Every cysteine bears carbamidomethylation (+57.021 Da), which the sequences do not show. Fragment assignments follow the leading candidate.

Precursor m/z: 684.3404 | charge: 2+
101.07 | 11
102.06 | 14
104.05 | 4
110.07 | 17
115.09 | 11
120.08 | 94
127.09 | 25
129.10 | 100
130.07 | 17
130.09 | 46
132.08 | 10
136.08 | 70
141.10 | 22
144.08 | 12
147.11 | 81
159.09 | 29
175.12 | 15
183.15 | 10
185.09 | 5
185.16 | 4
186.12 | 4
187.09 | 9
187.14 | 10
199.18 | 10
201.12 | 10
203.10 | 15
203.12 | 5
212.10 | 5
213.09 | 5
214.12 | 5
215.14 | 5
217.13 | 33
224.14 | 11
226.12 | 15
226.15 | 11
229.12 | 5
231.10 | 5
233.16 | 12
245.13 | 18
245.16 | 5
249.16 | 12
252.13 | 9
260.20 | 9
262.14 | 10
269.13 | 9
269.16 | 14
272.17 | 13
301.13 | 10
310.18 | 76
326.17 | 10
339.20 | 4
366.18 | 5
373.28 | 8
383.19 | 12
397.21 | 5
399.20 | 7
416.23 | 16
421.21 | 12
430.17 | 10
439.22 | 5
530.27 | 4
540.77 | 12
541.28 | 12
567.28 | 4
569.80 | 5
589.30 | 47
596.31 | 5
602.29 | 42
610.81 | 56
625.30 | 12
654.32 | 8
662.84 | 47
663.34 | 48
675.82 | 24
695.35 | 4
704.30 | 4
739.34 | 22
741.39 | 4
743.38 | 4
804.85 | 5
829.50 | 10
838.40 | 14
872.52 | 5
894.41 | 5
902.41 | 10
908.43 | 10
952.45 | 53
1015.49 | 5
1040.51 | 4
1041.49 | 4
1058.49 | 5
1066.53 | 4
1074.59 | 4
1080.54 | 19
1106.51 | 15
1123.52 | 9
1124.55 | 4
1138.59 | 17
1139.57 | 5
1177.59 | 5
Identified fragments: y1 +K 147.11, y2 +Y 310.18, y3 +E 439.22, y4 +W 625.30, y5 +N 739.34, y6 +V 838.40, y7 +N 952.45, y8 +K 1080.54, y8 2+ 540.77, y9 +P 1177.59, y9 2+ 589.30, b3 +[Carbamyl]-FPK 416.23, b4 +N 530.27, b6 +VN 743.38, b8 +WE 1058.49, y1-H2O 129.10, y1-NH3 130.09, y3-H2O 421.21, b3-NH3 399.20, b8-H2O 1040.51, b8-NH3 1041.49, b9-H2O 2+ 602.29, precursor-NH3 2+ 675.82, int(NV-CO) 186.12, int(NV) 214.12, int(PK) 226.15, int(NW) 301.13, int(NWE) 430.17, Imm-E 102.06, Imm-F 120.08, Imm-Y 136.08, Imm-W 159.09, y8 2+ iso1 541.28
Suggested sequence: [Carbamyl]-FPKNVNWEYK
Conf.: secure, 99%
Modifications: carbamylation on the N-terminus
Chemical formula: C65H90N16O17
Calculated mass: 1366.6670 Da
Precursor error: -0.5 ppm
Intensity explained: 54%
Backbone bonds with an ion: 9 of 9
Measured neutral mass: 1366.666 Da
Order not shown by the fragments: none

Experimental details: The sample material stems from Homo sapiens. Recorded for this sample: strain: LoVo. Cleavage enzyme: trypsin. Acquired with HCD fragmentation.